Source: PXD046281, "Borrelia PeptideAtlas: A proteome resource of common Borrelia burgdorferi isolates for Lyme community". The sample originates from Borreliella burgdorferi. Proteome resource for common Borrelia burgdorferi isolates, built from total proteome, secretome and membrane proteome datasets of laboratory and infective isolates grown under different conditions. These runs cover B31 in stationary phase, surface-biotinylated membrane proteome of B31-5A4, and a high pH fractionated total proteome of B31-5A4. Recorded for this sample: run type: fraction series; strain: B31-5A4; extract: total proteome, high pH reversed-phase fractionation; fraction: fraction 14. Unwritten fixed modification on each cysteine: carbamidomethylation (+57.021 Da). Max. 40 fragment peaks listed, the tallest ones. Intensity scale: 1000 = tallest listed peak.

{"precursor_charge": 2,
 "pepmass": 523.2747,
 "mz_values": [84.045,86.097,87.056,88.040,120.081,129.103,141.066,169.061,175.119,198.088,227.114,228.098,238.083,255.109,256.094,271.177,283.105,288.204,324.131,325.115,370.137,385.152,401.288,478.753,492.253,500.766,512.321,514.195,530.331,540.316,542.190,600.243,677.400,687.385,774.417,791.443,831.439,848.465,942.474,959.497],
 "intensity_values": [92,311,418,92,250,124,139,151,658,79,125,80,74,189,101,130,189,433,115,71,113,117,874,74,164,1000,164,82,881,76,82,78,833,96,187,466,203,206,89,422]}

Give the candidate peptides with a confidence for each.
- [+42.0106]-ETDKELIR | 90%

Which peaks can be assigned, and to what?
ion	m/z
imm. E-H2O	84.045
imm. L/I	86.097
imm. D	88.040
y1	175.119
y2-NH3	271.177
y2	288.204
b3-H2O	370.137
y3	401.288
y4-H2O	512.321
y4	530.331

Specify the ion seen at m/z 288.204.
m/z 288.204 is assigned as y2, that is, the last 2 residues (IR), charge 1+.

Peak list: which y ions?
y1, y2, y3 and y4.